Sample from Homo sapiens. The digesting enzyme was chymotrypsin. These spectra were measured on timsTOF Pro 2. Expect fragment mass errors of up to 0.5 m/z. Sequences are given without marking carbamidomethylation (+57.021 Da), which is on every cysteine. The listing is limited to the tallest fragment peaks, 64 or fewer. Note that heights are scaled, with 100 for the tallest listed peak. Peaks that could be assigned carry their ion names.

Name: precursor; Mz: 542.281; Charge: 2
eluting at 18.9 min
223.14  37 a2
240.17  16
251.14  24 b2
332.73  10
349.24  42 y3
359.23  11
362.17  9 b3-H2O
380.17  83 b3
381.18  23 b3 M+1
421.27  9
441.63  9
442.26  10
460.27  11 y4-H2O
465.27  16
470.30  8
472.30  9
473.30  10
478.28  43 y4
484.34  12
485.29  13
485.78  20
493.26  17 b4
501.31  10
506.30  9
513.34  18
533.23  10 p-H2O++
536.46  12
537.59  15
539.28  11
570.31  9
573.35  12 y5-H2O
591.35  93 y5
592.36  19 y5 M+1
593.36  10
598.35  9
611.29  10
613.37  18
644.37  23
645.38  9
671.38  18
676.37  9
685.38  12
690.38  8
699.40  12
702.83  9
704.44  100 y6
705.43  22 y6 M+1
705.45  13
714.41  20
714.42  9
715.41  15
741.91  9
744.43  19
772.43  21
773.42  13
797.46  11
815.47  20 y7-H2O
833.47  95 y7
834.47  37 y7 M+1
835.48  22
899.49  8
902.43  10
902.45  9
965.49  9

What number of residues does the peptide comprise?
It contains 9 residues.

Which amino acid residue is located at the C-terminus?
Threonine, i.e. T.

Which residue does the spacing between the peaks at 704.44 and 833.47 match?
Observed difference: 129.03. Matching residue: glutamate (E). Residue mass: 129.04.

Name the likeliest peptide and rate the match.
SYEIIEKTT
Assignment confidence: secure